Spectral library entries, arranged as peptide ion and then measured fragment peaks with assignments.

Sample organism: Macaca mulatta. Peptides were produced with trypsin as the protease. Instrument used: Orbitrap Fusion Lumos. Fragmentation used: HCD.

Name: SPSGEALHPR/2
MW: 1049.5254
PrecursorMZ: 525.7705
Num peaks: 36
103.398 115
105.020 98
110.071 194 immonium H
116.204 101
120.081 225
129.102 457
135.847 111
139.993 106
157.098 430 a2
158.874 154
171.766 135
178.201 569
178.220 999
180.065 176
185.092 514 b2
192.855 140
215.523 161
242.770 146
272.172 477 y2
335.583 186
352.190 204
399.102 198
407.615 480
409.232 358 y3
413.864 183
444.624 254
445.137 180
445.645 244
482.255 346 y9 2+
508.278 266
593.352 278 y5
675.284 232
764.269 197
779.412 399 y7
866.452 979 y8
980.993 155
Confidence: 0.99